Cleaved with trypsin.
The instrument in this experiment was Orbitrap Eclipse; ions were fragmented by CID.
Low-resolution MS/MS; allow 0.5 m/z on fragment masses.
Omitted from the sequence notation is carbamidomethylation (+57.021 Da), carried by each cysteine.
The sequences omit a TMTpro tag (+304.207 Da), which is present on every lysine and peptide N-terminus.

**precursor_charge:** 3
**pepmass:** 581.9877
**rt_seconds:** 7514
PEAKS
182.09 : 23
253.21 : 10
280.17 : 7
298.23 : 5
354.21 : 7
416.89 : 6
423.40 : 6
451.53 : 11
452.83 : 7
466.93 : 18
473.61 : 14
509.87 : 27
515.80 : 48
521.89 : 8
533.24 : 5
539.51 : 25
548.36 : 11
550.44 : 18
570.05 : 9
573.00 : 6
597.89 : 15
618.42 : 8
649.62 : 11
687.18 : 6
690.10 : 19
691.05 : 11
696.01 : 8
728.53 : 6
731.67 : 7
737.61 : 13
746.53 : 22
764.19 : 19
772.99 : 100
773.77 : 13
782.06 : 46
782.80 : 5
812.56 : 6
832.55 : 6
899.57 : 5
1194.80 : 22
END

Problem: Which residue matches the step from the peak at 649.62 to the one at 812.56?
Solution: The match is tyrosine (Y): gap 162.94, residue mass 163.06.

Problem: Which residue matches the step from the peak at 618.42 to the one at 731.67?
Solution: Gap of 113.25 observed, consistent with residue mass 113.08 for leucine or isoleucine (L/I).

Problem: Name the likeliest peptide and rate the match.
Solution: {"LAELNSYVPVTAY": "99%"}

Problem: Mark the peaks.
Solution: 182.09 (y1); 253.21 (y2); 354.21 (y3); 550.44 (y5); 649.62 (y6); 812.56 (y7); 899.57 (y8); 618.42 (b3); 731.67 (b4); 423.40 (b5++); 466.93 (b6++); 548.36 (b7++); 1194.80 (b8); 597.89 (b8++); 696.01 (b10++); 746.53 (b11++); 782.06 (b12++); 539.51 (b7-H2O++); 687.18 (b10-H2O++); 737.61 (b11-H2O++); 772.99 (b12-H2O++)

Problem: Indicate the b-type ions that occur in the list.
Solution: b3, b4, b5, b6, b7, b8, b10, b11 and b12.

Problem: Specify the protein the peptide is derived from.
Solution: Ubiquitin-like modifier-activating enzyme 1 (Uba1, Q02053), residues 135 to 147.

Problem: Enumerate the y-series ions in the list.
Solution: y1, y2, y3, y5, y6, y7 and y8.

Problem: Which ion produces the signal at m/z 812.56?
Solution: That's y7 at m/z 812.56, in other words the last 7 residues (YVPVTAY), charge 1+.